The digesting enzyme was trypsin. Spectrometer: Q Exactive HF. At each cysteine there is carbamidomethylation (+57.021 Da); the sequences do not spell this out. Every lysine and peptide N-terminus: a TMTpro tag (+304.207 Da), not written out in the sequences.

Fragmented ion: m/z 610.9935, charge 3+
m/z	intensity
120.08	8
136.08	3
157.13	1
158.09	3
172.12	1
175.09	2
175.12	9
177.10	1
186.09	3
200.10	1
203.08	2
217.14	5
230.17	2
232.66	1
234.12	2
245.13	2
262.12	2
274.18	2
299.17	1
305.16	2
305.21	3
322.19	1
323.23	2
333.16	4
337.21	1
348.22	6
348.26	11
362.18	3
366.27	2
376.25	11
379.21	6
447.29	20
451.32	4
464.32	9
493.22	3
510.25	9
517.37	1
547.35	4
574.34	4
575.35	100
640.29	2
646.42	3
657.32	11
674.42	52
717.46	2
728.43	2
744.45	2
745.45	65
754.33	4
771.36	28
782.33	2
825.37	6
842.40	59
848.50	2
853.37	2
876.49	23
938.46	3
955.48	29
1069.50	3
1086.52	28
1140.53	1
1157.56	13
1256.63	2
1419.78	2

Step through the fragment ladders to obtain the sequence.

A neutral mass of 1829.959 Da follows from the precursor at m/z 610.9935 with charge 3+.

y ions: C-terminus first, starting mass water plus a proton (19.018):
y1 175.12: +156.10 = R
y2 322.19: +147.07 = F
y3 379.21: +57.02 = G
y4 510.25: +131.04 = M
y5 657.32: +147.07 = F
y6 771.36: +114.04 = N
y7 842.40: +71.04 = A
y8 955.48: +113.08 = L/I
y9 1086.52: +131.04 = M
y10 1157.56: +71.04 = A
y11 1256.63: +99.07 = V
Difference between MH+ and the last y ion: 574.34 = a gap consistent with N + R, after taking off the terminal +304.21

For the b series, read from the N-terminus and start from a proton (1.007):
b1 376.25: +375.24 = A with the terminal +304.21
b2 447.29: +71.04 = A
b3 575.35: +128.06 = Q
b4 674.42: +99.07 = V
b5 745.45: +71.03 = A
b6 876.49: +131.04 = M

The peptide that matches is AAQVAMIANFMGFR, with a calculated mass of 1829.961 Da. The masses do not tell L from I, so that choice is not read from the ladders.

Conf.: 0.99
Peaks accounted for:
175.12,y1+
322.19,y2+
379.21,y3+
510.25,y4+
657.32,y5+
771.36,y6+
842.40,y7+
955.48,y8+
1086.52,y9+
1157.56,y10+
1256.63,y11+
376.25,b1+
447.29,b2+
575.35,b3+
674.42,b4+
745.45,b5+
876.49,b6+
158.09,y1-NH3+
305.16,y2-NH3+
362.18,y3-NH3+
493.22,y4-NH3+
640.29,y5-NH3+
754.33,y6-NH3+
825.37,y7-NH3+
938.46,y8-NH3+
1069.50,y9-NH3+
1140.53,y10-NH3+
728.43,b5-NH3+
348.26,a1+
547.35,a3+
646.42,a4+
717.46,a5+
848.50,a6+
175.09,internal AM-CO
186.09,internal AN
200.10,internal AQ
203.08,internal AM
217.14,internal MI-CO
234.12,internal NF-CO
245.13,internal MI
262.12,internal NF
299.17,internal AQV
333.16,internal ANF
120.08,immonium F
305.21,intact tag